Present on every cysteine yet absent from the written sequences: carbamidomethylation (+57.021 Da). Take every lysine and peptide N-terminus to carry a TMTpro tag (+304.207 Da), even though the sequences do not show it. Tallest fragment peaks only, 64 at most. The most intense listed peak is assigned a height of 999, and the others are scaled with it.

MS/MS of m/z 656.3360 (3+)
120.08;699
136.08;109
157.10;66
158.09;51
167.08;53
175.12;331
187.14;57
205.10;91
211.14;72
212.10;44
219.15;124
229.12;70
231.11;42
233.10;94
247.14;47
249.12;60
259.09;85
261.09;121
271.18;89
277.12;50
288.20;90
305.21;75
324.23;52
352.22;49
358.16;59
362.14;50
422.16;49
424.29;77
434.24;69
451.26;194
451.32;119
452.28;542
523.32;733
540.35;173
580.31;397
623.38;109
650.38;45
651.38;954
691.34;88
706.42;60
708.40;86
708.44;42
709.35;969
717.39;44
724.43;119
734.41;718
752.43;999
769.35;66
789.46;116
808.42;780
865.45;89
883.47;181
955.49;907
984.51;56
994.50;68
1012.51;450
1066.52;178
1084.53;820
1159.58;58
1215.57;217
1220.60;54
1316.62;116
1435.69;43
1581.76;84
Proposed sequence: FAQTMEFVEEYLR - firm, 99%
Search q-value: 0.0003 | Source protein: Inositol 1,4,5-trisphosphate-gated calcium channel ITPR1 (Itpr1, P29994) | Measured neutral mass: 1965.986 Da | Residues the ladder does not order: none
Peak annotations: 175.12 y1+, 288.20 y2+, 451.26 y3+, 580.31 y4+, 709.35 y5+, 808.42 y6+, 955.49 y7+, 1084.53 y8+, 1215.57 y9+, 1316.62 y10+, 452.28 b1+, 523.32 b2+, 651.38 b3+, 752.43 b4+, 883.47 b5+, 1012.51 b6+, 1159.58 b7+, 158.09 y1-NH3+, 271.18 y2-NH3+, 434.24 y3-NH3+, 691.34 y5-H2O+, 1066.52 y8-H2O+, 734.41 b4-H2O+, 865.45 b5-H2O+, 994.50 b6-H2O+, 424.29 a1+, 623.38 a3+, 724.43 a4+, 984.51 a6+, 205.10 internal-TM-CO, 219.15 internal-FV-CO, 229.12 internal-VE, 233.10 internal-TM, 247.14 internal-FV, 249.12 internal-EF-CO, 259.09 internal-EE, 261.09 internal-ME, 277.12 internal-EF, 358.16 internal-VEE, 362.14 internal-TME, 422.16 internal-EEY, 120.08 Imm-F, 136.08 Imm-Y, 305.21 whole tag

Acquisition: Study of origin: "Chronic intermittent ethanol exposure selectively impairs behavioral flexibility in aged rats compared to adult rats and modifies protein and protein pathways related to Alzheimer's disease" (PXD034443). Material from Rattus norvegicus was analysed. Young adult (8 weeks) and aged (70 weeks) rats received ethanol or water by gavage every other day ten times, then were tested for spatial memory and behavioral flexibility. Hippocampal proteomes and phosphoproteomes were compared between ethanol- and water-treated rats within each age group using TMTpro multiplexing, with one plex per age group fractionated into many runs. Recorded for this sample: material: hippocampus; time: aged (70 weeks old at start); tmt mix: ethanol gavage and water gavage rats; fraction: 17. Enzyme: trypsin. For these measurements the instrument was Q Exactive HF.